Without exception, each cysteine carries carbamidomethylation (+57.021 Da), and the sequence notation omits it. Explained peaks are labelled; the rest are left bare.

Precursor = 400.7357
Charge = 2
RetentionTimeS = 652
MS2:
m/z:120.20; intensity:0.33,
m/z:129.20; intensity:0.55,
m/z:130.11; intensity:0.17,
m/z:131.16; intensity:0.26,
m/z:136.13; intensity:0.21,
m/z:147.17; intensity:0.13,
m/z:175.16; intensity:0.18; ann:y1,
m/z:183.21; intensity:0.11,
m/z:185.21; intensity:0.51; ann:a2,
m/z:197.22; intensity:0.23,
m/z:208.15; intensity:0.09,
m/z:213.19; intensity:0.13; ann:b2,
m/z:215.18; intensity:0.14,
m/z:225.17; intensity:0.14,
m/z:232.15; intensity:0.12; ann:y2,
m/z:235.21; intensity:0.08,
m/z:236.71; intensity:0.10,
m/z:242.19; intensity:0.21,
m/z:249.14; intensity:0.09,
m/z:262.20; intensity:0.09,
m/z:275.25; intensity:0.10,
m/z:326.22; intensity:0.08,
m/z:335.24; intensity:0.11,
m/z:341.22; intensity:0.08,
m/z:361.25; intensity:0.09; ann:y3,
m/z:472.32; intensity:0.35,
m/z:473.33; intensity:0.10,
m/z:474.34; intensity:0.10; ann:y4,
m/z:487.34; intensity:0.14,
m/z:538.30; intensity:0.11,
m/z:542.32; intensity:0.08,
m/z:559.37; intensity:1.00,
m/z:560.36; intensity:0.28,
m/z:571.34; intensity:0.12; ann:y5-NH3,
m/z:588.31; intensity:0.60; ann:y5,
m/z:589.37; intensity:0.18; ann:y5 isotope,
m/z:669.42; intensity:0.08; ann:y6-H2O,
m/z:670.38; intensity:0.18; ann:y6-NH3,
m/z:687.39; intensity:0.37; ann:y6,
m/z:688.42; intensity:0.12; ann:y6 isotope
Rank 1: LVNLEGR (confidence 0.99)
Chemical formula: C34H61N11O11; Mass error: +2.1 ppm; Matched intensity: 34%; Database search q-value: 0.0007; Measured neutral mass: 799.457 Da

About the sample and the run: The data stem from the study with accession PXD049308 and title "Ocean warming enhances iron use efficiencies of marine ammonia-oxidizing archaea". The sample material stems from Nitrosopumilus maritimus SCM1. The sample: strain: SCM1; material: whole cells; medium: trace metal clean medium with 1 mM ammonia. The digestion used trypsin. Measured on Orbitrap Fusion. Expect fragment mass errors of up to 0.5 m/z.